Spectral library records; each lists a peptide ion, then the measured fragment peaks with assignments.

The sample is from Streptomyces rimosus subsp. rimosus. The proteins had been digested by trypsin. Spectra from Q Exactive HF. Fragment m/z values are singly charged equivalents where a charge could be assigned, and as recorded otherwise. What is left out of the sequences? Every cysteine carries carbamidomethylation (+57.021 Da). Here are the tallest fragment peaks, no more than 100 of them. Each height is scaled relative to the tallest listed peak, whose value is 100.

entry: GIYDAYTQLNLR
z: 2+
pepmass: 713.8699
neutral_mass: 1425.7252
msms:
- [101.072, 24, "Imm-Q"]
- [102.056, 3]
- [110.072, 16]
- [120.081, 10]
- [129.103, 5]
- [136.076, 100, "Imm-Y"]
- [141.103, 5]
- [143.118, 55, "a2"]
- [157.134, 8]
- [159.092, 6]
- [169.098, 11]
- [169.134, 4]
- [171.113, 18, "b2"]
- [175.119, 26, "y1"]
- [185.129, 9]
- [185.165, 4]
- [187.108, 4]
- [197.129, 6]
- [198.088, 5]
- [200.104, 6]
- [201.124, 3]
- [207.113, 5]
- [213.087, 7]
- [216.099, 5]
- [225.099, 4]
- [228.135, 13, "int(LN)"]
- [230.114, 4, "int(TQ)"]
- [232.141, 12]
- [233.093, 4]
- [243.134, 3]
- [244.093, 8]
- [244.166, 11]
- [251.102, 9, "int(YD-CO)"]
- [253.094, 39]
- [254.151, 4]
- [279.098, 31, "int(YD)"]
- [287.136, 4]
- [288.203, 6, "y2"]
- [289.156, 4]
- [313.188, 5]
- [316.168, 12, "b3-H2O"]
- [326.171, 4]
- [329.183, 5]
- [347.164, 3]
- [350.136, 18, "int(YDA)"]
- [352.163, 35]
- [357.177, 7]
- [385.220, 4, "y3-NH3"]
- [399.169, 4]
- [402.248, 14, "y3"]
- [403.203, 4]
- [407.157, 7]
- [415.236, 3]
- [418.201, 4]
- [442.158, 4]
- [449.206, 4, "b4"]
- [465.249, 6]
- [467.194, 3]
- [492.246, 7, "a5"]
- [515.332, 17, "y4"]
- [520.242, 4, "b5"]
- [564.257, 7]
- [626.371, 4]
- [634.369, 3]
- [642.363, 4]
- [643.389, 25, "y5"]
- [663.325, 6]
- [672.385, 32]
- [744.438, 68, "y6"]
- [757.422, 4]
- [776.415, 4]
- [785.470, 31]
- [819.406, 4]
- [828.443, 4]
- [857.496, 6]
- [889.474, 3]
- [890.467, 5, "y7-NH3"]
- [891.454, 5]
- [900.494, 6]
- [907.502, 73, "y7"]
- [927.514, 4]
- [928.532, 6]
- [944.501, 12]
- [957.516, 35]
- [960.538, 4]
- [978.539, 53, "y8"]
- [987.494, 15]
- [1028.556, 25]
- [1065.590, 7]
- [1083.536, 3]
- [1084.549, 34]
- [1093.566, 56, "y9"]
- [1115.587, 34]
- [1162.646, 14]
- [1225.638, 12]
- [1226.619, 3]
- [1238.608, 4]
- [1256.632, 30, "y10"]
- [1258.660, 6]
- [1259.698, 45]
Assignment confidence: firm, 99%

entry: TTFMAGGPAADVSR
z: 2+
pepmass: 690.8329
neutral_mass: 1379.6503
msms:
- [101.072, 5, "int(AG-CO)"]
- [102.056, 8]
- [104.053, 5, "Imm-M"]
- [110.072, 30]
- [115.087, 5, "int(AA-CO)"]
- [120.081, 49, "Imm-F"]
- [129.066, 7, "int(AG)"]
- [129.103, 13]
- [130.087, 7]
- [136.075, 7]
- [141.102, 3, "int(PA-CO)"]
- [143.082, 4, "int(AA)"]
- [147.113, 5]
- [157.098, 8]
- [159.076, 3]
- [159.091, 8]
- [164.083, 5]
- [166.061, 3]
- [169.098, 6, "int(PA)"]
- [173.093, 3]
- [174.056, 5]
- [175.107, 4, "a2"]
- [175.119, 20, "y1"]
- [185.093, 19, "b2-H2O"]
- [185.129, 3]
- [197.129, 3]
- [200.140, 4]
- [201.065, 3]
- [203.102, 9, "b2"]
- [203.118, 6]
- [212.104, 3, "int(GGP)"]
- [214.118, 3]
- [215.140, 5]
- [221.128, 3, "int(TF-CO)"]
- [228.135, 4]
- [229.119, 3]
- [240.099, 7]
- [249.124, 5, "int(TF)"]
- [249.170, 2]
- [251.121, 15, "int(FM-CO)"]
- [251.149, 6]
- [258.109, 6, "int(AAD)"]
- [274.187, 5]
- [277.166, 7]
- [279.117, 11, "int(FM)"]
- [285.146, 5]
- [287.134, 6]
- [290.113, 7]
- [303.177, 4]
- [304.164, 4]
- [332.161, 44, "b3-H2O"]
- [350.173, 18, "b3"]
- [355.162, 4, "int(PAAD)"]
- [361.221, 18, "y3"]
- [376.234, 4]
- [390.178, 3]
- [415.198, 4]
- [432.221, 7]
- [439.232, 4]
- [462.237, 8]
- [474.249, 9]
- [476.253, 5, "y4"]
- [490.261, 4]
- [510.266, 4]
- [516.231, 5]
- [547.279, 3, "y5"]
- [569.278, 3]
- [572.278, 3]
- [576.269, 3]
- [618.324, 4, "y6"]
- [619.316, 3]
- [640.312, 3, "y13^2+"]
- [672.340, 3]
- [673.335, 3]
- [685.390, 3]
- [707.389, 4]
- [715.374, 41, "y7"]
- [719.371, 8]
- [772.397, 28, "y8"]
- [829.418, 100, "y9"]
- [831.405, 4]
- [847.431, 5]
- [848.428, 7]
- [849.442, 3]
- [858.410, 6]
- [881.426, 5]
- [900.455, 87, "y10"]
- [927.428, 8]
- [959.456, 3]
- [976.474, 5]
- [977.470, 16]
- [1004.453, 6]
- [1025.595, 3]
- [1031.497, 38, "y11"]
- [1040.497, 3]
- [1051.479, 5]
- [1090.558, 20]
- [1103.514, 4]
- [1169.556, 4]
- [1178.563, 17, "y12"]
Assignment confidence: firm, 99%

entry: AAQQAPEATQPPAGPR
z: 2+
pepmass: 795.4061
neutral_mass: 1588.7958
msms:
- [110.072, 2]
- [129.102, 5]
- [141.744, 2]
- [143.081, 4, "b2"]
- [146.091, 3]
- [162.038, 2]
- [175.119, 4, "y1"]
- [185.165, 4]
- [191.087, 16]
- [200.103, 5, "int(AQ)"]
- [227.105, 2, "int(PE)"]
- [233.164, 2]
- [239.116, 3]
- [240.098, 3]
- [246.156, 4]
- [255.976, 2]
- [257.124, 7, "int(QQ)"]
- [271.141, 6, "b3"]
- [288.167, 6]
- [297.156, 5, "int(QAP)"]
- [311.135, 4]
- [328.163, 6, "int(AQQ)"]
- [342.177, 4]
- [382.173, 7, "b4-NH3"]
- [384.224, 2]
- [399.199, 8, "b4"]
- [425.215, 4, "int(QQAP)"]
- [452.231, 2, "b5-H2O"]
- [453.210, 3, "b5-NH3"]
- [470.238, 9, "b5"]
- [577.310, 4, "y6-NH3"]
- [594.336, 27, "y6"]
- [645.814, 2]
- [673.368, 7]
- [722.398, 2, "y7"]
- [731.408, 10]
- [742.897, 2]
- [744.399, 4]
- [753.438, 2]
- [777.389, 5]
- [785.891, 2]
- [823.445, 8, "y8"]
- [894.482, 10, "y9"]
- [986.507, 5]
- [1120.578, 100, "y11"]
- [1191.617, 15, "y12"]
- [1319.677, 2, "y13"]
- [1418.712, 39]
- [1588.802, 76]
Assignment confidence: firm, 99%